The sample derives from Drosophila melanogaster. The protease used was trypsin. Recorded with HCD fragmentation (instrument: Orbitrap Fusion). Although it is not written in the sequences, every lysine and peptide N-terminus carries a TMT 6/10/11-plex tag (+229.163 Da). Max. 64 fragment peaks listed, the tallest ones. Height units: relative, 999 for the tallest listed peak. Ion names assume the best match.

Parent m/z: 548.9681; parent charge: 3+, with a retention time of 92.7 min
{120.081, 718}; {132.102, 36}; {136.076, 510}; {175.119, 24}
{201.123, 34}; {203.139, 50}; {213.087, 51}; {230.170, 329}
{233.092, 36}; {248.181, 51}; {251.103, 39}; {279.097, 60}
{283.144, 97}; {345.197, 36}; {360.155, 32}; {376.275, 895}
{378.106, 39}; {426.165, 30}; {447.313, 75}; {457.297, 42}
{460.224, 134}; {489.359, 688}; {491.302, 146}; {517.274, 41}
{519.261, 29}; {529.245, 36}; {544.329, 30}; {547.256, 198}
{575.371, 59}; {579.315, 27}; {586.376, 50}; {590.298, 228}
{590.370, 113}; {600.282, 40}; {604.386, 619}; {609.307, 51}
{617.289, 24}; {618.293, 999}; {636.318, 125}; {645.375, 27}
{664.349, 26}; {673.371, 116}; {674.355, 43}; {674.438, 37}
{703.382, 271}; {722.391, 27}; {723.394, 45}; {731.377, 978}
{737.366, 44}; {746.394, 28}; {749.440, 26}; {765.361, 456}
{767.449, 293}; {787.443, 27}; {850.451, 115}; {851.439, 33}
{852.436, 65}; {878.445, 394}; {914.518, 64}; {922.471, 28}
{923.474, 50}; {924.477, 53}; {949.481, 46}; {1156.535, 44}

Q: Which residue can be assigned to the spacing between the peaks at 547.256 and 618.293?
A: The interval measures 71.037 and matches alanine (A), residue mass 71.037.

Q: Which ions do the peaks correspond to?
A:
y1 +K: 376.275
y2 +L: 489.359
y3 +D: 604.386
y4 +Y: 767.449
y5 +F: 914.518
b1 +D: 345.197
b2 +D: 460.224
b3 +S: 547.256
b4 +A: 618.293
b5 +L: 731.377
b6 +F: 878.445
b8 +YD: 1156.535
y3-H2O: 586.376
y4-H2O: 749.440
b3-H2O: 529.245
b4-H2O: 600.282
a3: 519.261
a4: 590.298
a5: 703.382
a6: 850.451
int YD-CO: 251.103
int YD: 279.097
int FYD: 426.165
imm F: 120.081
imm Y: 136.076
tag ion: 230.170

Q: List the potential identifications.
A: DDSALFYDLK (confidence 99%)